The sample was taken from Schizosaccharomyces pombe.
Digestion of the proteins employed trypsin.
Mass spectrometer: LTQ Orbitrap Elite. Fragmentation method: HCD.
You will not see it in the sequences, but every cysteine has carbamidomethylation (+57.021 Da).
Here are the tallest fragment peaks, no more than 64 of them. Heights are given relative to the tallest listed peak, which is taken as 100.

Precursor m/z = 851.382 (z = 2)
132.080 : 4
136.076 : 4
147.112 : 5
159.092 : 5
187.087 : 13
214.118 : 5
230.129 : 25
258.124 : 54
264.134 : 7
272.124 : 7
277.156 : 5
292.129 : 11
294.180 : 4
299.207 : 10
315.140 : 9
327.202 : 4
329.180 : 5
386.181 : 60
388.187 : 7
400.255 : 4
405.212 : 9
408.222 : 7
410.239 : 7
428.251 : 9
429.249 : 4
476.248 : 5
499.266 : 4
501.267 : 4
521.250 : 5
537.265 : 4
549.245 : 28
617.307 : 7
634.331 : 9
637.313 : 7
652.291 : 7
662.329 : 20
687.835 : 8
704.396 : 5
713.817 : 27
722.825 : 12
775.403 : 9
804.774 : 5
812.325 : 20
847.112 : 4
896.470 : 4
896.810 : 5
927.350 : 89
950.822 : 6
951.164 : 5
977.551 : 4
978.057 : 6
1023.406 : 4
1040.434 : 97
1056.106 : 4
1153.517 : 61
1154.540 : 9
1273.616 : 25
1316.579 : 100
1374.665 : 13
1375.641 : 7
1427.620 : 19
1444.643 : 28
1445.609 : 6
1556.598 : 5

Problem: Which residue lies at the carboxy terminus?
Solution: K, lysine.

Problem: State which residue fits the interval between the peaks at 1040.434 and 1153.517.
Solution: Measured gap 113.083 versus residue mass 113.084: a match to leucine or isoleucine (L/I).

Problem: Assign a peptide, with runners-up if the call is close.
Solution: AWQYLIDCDENFK
P(correct): 0.99

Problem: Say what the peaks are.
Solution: Y immonium (136.08), y1 (147.11), W immonium (159.09), a2 (230.13), b2 (258.12), int(QY-CO) (264.13), y2-NH3 (277.16), int(QY) (292.13), y2 (294.18), b3 (386.18), int(QYL) (405.21), y3 (408.22), a4 (521.25), y4 (537.27), b4 (549.25), a5 (634.33), y5 (652.29), b5 (662.33), y11-H2O++ (713.82), y11++ (722.83), b6 (775.40), y6 (812.33), y7 (927.35), y8-NH3 (1023.41), y8 (1040.43), y9 (1153.52), y10 (1316.58), y11-NH3 (1427.62), y11 (1444.64)